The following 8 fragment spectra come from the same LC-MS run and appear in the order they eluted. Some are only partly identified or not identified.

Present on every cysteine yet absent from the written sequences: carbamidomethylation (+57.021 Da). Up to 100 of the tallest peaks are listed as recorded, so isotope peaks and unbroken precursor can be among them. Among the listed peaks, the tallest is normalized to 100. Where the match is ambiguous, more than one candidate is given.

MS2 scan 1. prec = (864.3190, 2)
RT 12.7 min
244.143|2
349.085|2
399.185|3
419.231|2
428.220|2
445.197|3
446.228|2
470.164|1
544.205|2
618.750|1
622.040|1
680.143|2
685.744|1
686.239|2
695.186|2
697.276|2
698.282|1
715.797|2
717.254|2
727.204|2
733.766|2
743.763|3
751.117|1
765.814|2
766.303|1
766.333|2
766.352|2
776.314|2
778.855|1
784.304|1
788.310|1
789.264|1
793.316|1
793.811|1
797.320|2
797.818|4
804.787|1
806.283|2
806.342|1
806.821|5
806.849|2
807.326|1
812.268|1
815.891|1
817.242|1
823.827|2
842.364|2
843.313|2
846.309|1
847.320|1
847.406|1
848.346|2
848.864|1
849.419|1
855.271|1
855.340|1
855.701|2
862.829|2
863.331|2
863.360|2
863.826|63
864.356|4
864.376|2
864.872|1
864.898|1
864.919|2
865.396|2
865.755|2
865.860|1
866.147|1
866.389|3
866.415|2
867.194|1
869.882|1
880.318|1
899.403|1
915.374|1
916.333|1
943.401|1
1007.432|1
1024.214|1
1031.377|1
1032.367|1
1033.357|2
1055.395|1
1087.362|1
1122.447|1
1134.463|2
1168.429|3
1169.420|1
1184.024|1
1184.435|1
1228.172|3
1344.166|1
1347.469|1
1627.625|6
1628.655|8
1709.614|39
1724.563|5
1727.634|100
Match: no reliable match

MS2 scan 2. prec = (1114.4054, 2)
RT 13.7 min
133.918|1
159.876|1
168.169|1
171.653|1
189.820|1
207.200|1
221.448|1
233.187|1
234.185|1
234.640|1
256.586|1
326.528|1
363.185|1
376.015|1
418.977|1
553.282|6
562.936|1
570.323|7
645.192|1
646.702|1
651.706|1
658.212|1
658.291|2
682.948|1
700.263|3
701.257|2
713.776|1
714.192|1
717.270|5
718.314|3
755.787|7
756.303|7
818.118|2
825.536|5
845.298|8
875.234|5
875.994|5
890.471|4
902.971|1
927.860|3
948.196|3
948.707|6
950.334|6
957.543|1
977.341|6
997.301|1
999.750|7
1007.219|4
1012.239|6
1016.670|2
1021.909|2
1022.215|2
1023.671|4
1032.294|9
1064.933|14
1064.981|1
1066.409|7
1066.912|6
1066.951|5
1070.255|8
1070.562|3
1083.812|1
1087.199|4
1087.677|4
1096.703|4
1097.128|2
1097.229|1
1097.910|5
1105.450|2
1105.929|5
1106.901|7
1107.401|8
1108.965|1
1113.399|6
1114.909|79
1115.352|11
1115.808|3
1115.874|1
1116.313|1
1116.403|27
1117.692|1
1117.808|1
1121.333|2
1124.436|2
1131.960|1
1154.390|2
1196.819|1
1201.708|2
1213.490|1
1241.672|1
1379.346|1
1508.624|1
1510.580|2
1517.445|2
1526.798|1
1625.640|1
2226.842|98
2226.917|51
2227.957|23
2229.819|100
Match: unidentified

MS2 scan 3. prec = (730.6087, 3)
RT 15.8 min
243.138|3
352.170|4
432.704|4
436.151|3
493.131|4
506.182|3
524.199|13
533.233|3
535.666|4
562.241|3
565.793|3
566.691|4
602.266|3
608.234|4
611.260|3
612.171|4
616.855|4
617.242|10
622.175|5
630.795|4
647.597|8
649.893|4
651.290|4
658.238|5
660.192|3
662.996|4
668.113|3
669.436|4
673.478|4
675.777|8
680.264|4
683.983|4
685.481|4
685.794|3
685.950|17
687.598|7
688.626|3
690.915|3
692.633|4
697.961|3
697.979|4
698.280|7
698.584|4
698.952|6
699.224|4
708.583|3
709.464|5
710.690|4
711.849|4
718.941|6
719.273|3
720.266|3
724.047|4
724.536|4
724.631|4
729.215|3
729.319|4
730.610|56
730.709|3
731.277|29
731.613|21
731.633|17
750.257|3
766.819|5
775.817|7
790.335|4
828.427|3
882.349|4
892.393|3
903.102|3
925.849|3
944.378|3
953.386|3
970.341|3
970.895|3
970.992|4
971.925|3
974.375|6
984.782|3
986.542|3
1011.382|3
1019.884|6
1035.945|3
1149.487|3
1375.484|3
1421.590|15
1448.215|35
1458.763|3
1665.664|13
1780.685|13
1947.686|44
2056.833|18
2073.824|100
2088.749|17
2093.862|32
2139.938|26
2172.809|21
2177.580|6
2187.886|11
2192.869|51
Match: not identified

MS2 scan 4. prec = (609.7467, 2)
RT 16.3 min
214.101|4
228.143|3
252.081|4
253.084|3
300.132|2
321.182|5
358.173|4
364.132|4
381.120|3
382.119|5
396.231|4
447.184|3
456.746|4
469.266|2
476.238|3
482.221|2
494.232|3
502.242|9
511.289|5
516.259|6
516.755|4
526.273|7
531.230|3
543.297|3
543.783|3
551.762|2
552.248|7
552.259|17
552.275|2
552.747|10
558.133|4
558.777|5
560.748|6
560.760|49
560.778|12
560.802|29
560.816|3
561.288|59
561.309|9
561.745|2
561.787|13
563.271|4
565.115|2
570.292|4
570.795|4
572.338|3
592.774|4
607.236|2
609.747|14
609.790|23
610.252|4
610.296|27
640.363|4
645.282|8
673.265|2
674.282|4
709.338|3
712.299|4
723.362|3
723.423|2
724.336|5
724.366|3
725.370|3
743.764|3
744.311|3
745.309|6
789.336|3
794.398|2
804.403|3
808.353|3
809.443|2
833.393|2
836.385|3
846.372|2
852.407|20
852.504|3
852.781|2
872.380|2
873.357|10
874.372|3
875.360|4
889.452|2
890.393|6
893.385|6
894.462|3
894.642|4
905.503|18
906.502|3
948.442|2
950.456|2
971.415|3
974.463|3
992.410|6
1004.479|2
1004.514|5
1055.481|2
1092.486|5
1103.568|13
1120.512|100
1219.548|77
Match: ETDEYSAEM(ox)K
How sure: 25%
Close rivals: something else (75%)
Annotation: {"494.232": "y4+", "609.747": "p++", "610.252": "p++ M+1", "744.311": "y6+", "873.357": "y7+"}

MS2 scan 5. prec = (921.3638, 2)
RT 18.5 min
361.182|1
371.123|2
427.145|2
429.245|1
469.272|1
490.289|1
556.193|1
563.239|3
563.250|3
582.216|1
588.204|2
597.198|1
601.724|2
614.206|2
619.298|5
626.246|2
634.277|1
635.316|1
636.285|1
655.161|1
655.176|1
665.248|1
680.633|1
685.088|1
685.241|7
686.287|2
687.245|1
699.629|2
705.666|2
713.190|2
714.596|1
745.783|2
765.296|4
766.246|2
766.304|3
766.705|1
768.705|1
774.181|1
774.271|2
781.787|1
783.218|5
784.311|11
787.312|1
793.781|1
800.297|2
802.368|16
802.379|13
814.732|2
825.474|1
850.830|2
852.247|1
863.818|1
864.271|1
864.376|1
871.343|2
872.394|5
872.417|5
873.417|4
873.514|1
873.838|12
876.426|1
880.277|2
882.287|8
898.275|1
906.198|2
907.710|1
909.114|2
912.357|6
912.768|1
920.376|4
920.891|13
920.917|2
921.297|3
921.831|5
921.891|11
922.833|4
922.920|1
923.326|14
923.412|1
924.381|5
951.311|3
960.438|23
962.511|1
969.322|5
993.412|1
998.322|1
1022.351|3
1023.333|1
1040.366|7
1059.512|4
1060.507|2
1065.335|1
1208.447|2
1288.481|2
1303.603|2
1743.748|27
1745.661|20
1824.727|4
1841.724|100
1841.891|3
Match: unassigned

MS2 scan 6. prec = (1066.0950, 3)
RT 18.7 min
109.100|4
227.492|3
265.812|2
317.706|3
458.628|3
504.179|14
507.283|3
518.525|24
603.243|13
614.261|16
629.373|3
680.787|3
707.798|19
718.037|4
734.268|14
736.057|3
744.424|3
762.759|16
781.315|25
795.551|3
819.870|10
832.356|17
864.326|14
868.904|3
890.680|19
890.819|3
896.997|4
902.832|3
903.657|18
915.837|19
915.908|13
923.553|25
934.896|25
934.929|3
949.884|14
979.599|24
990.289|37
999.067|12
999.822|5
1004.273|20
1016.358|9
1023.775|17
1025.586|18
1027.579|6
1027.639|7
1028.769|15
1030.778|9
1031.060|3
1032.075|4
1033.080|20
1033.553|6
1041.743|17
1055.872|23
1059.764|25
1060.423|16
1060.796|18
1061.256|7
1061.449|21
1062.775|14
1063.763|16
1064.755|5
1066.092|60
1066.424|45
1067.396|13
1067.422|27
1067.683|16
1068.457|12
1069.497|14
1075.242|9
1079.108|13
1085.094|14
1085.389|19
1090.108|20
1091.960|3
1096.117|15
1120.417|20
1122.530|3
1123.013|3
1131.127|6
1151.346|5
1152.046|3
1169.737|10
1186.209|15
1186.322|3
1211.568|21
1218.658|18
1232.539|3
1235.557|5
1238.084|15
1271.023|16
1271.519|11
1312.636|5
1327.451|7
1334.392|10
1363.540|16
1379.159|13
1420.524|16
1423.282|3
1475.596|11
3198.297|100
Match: not identified

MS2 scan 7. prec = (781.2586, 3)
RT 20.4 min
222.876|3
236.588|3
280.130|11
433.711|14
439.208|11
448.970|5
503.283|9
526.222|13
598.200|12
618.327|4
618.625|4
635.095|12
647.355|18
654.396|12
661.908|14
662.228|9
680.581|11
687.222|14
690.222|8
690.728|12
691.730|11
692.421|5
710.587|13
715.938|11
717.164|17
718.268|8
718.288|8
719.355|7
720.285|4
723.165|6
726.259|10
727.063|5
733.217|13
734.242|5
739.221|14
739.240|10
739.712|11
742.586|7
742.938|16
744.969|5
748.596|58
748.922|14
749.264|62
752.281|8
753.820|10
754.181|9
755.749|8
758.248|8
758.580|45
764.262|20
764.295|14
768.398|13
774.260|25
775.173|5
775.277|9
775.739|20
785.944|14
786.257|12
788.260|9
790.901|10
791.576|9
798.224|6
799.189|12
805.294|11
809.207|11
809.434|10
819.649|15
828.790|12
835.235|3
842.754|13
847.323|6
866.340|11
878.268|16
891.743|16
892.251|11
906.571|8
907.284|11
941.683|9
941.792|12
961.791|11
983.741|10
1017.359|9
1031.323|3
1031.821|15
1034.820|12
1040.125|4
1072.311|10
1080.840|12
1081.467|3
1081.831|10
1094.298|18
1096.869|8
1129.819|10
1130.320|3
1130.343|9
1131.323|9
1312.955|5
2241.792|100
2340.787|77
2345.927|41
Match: none found

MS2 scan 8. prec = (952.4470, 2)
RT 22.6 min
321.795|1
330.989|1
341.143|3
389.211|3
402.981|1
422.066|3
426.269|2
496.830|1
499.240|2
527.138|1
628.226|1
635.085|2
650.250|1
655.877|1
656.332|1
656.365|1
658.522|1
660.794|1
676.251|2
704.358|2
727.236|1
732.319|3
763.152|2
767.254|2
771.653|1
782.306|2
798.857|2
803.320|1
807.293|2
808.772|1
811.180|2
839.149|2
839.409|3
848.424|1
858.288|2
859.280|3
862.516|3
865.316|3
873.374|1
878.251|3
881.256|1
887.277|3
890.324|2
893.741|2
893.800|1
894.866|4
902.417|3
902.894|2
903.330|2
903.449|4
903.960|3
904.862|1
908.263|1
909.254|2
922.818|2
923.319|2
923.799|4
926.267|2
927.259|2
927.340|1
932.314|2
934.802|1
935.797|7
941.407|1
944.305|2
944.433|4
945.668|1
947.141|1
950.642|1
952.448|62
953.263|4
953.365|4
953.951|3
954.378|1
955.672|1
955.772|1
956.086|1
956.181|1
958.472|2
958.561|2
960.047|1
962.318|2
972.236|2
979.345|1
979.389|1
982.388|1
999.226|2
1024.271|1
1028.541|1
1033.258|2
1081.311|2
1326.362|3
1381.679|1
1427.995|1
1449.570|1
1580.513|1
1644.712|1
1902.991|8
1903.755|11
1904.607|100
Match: no peptide assigned

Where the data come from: Material from Homo sapiens was analysed. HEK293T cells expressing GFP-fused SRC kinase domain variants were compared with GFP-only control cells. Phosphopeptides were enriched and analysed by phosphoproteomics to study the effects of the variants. Conditions of this sample: strain: HEK293T; material: cell lysate; extract: TiO2 phosphopeptide enrichment. Peptides were generated by digestion with trypsin.